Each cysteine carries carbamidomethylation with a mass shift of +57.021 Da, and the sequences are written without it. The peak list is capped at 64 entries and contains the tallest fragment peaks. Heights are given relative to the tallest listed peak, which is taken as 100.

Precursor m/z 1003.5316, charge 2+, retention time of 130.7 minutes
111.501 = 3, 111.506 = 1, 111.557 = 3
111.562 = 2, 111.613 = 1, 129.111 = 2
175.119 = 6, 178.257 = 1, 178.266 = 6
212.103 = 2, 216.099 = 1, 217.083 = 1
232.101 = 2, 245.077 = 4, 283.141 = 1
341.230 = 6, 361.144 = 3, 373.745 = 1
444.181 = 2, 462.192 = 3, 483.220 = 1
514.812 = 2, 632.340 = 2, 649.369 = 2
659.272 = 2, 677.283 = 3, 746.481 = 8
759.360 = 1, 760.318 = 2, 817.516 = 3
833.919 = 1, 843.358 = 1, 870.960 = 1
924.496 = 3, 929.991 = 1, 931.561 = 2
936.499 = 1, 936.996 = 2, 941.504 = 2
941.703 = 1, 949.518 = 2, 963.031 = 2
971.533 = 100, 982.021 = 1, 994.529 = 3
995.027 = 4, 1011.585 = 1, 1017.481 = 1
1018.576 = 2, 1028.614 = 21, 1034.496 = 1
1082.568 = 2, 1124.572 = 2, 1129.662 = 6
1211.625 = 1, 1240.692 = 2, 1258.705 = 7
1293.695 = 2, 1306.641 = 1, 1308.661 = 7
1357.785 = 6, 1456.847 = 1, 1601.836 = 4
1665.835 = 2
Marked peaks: parent-CH4SO 2+ = 971.53, y11 = 1308.66, b3 = 341.23, y1 = 175.12, y14-CH4SO = 1601.84, parent-NH3 2+ = 995.03, parent-H2O 2+ = 994.53, y7 = 924.50, b10 = 1082.57, y5-NH3 = 632.34, y9 = 1124.57, y14 = 1665.84, y5 = 649.37, b12-CH4SO = 1293.70, b10-CH4SO = 1018.58, b9-NH3 = 936.50
Likeliest peptide: AIRPM(ox)LPSAEQFPYTLR (highly likely, 90%)
Monoisotopic mass: 2005.0455 Da
Mass error: +1.6 ppm
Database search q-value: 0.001
Protein match: Polyribonucleotide nucleotidyltransferase (pnp, Q2KE00)
Observed mass: 2005.049 Da

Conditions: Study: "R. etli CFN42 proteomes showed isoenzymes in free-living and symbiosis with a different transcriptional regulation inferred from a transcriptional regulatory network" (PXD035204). The sample was taken from Rhizobium etli CFN 42. Sample conditions: strain: CFN42; material: free-living cells; setting: free-living culture; time: 6 h growth; medium: minimal medium with ammonium chloride and succinate. The proteins underwent trypsin digestion. Instrument = LTQ; fragmentation = HCD.